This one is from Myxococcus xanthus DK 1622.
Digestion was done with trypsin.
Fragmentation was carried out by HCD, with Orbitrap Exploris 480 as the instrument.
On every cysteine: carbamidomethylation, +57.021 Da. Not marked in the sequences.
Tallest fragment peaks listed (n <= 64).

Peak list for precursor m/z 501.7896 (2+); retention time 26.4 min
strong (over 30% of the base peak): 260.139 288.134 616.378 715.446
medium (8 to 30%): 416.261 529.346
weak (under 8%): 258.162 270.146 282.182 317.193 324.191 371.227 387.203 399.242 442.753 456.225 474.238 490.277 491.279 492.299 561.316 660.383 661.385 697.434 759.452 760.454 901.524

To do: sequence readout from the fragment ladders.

The precursor at m/z 501.7896 with charge 2+ has a neutral mass of 1001.565 Da.

Take water plus a proton (19.018) as the start and read the y series from the C-terminus:
y ion 317.193: +298.175 = a gap (residues unknown)
y ion 416.261: +99.068 = V
y ion 529.346: +113.085 = L/I
y ion 616.378: +87.032 = S
y ion 715.446: +99.068 = V
y ion 901.524: +186.078 = W
Subtract the last y ion from the whole peptide (MH+): 101.05 = T

b ions read from the N-terminal end; the starting point is a proton (1.007):
b2 288.134: +287.127 = a gap (could be M + R, or T + W, in either order)
b3 387.203: +99.069 = V
b4 474.238: +87.035 = S

These singly charged ions give only part of the sequence: TWVSLV[298.175]. L stands for leucine or isoleucine, which have the same mass.

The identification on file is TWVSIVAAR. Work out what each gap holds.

Gap 298.175 -> AAR (298.175)
The whole peptide comes to 1001.566 Da, against 1001.565 measured.

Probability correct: 99%
Labelled peaks:
- 260.139: a2+
- 288.134: b2+
- 317.193: y3+
- 371.227: int. SIVA
- 387.203: b3+
- 416.261: y4+
- 442.753: y8-NH3++
- 456.225: b4-H2O+
- 474.238: b4+
- 529.346: y5+
- 616.378: y6+
- 697.434: y7-H2O+
- 715.446: y7+
- 901.524: y8+
Probably co-isolated: QLVVAPFAR [z=2] - y4+ 490.277, y5+ 561.316, y6+ 660.383, y7+ 759.452